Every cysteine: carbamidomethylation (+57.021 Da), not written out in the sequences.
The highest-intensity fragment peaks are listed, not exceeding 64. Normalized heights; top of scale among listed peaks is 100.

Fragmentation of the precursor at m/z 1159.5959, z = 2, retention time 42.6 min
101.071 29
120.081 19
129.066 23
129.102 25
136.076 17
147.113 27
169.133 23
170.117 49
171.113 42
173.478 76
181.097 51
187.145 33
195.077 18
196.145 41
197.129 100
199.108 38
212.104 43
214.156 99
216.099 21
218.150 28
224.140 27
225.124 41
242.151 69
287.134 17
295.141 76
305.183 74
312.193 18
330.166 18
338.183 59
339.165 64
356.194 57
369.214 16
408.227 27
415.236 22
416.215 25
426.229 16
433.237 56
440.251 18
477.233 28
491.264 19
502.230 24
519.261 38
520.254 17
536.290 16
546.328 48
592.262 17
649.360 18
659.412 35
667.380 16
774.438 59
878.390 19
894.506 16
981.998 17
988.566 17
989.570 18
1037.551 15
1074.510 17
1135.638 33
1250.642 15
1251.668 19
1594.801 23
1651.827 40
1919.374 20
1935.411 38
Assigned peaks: 147.11 = y1 | 218.15 = y2 | 305.18 = y3 | 433.24 = y4 | 546.33 = y5 | 659.41 = y6 | 774.44 = y7 | 988.57 = y8 | 1135.64 = y9 | 1594.80 = y13 | 1651.83 = y14 | 982.00 = y17(2+) | 242.15 = b2 | 356.19 = b3 | 667.38 = b6 | 129.10 = y1-H2O | 415.24 = y4-H2O | 416.22 = y4-NH3 | 224.14 = b2-H2O | 225.12 = b2-NH3 | 338.18 = b3-H2O | 339.17 = b3-NH3 | 536.29 = b5-H2O | 649.36 = b6-H2O | 101.07 = a1 | 214.16 = a2 | 171.11 = int(LG) | 181.10 = int(PT-H2O) | 199.11 = int(PT) | 212.10 = int(NP) | 216.10 = int(SQ) | 287.13 = int(QSA) | 312.19 = int(PTL) | 330.17 = int(K(+86.04)D) | 369.21 = int(PTLG) | 477.23 = int(DFK(+86.04)) | 592.26 = int(DFK(+86.04)D) | 120.08 = F immonium | 989.57 = y8 iso1
First choice: QINPTLGSQEDFK(+86.04)DLLQSAK (confidence 90%)
Mods: hydroxyisobutyrylation on K13
Elemental formula: C101H164N26O36
Calculated monoisotopic mass: 2317.1802 Da
Precursor mass error: -1.3 ppm
Matched intensity: 64%
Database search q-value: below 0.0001
Source protein: Amino acid transporter heavy chain SLC3A2 (Slc3a2, P10852)
Location: 172-191
Protein's organism: Mus musculus
Measured neutral mass: 2317.177 Da
Order taken from the database: Q1-I2, P4-L6, S8-D11

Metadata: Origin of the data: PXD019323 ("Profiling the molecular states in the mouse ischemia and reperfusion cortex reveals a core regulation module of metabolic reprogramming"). Derived from Mus musculus. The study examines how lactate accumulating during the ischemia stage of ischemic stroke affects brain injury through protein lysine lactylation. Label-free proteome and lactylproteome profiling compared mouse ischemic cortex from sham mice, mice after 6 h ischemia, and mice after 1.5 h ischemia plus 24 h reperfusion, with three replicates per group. The digestion used trypsin. Mass spectrometer Q Exactive Plus, fragmentation HCD.